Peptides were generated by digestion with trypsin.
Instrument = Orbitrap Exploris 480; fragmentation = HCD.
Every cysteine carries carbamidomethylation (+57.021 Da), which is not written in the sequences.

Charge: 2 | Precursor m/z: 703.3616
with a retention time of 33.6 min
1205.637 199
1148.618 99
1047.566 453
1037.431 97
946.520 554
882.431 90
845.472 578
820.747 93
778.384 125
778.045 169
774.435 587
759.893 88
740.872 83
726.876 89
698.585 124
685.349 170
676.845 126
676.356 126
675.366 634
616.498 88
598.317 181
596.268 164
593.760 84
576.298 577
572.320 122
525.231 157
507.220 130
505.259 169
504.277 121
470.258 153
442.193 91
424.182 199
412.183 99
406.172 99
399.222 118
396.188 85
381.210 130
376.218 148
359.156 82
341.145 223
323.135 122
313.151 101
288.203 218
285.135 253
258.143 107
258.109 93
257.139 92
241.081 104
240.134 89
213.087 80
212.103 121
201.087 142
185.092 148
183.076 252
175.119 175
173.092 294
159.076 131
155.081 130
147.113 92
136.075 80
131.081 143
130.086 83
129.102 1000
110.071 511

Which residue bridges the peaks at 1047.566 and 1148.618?
That is a gap of 101.052, so it matches threonine (T) (residue mass 101.048).

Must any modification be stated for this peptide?
No modification to report.

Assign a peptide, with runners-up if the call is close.
EAGTTTAVVAEQTK [firm, 99%]

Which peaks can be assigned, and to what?
  147.113 y(1)
  376.218 y(3)
  505.259 y(4)
  576.298 y(5)
  675.366 y(6)
  774.435 y(7)
  845.472 y(8)
  946.520 y(9)
  1047.566 y(10)
  1148.618 y(11)
  1205.637 y(12)
  201.087 b(2)
  258.109 b(3)
  359.156 b(4)
  129.102 y(1)-H2O
  130.086 y(1)-NH3
  183.076 b(2)-H2O
  341.145 b(4)-H2O
  442.193 b(5)-H2O
  173.092 a(2)
  131.081 internal-GT-CO
  159.076 internal-GT
  399.222 internal-VVAE

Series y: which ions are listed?
y1, y3, y4, y5, y6, y7, y8, y9, y10, y11 and y12.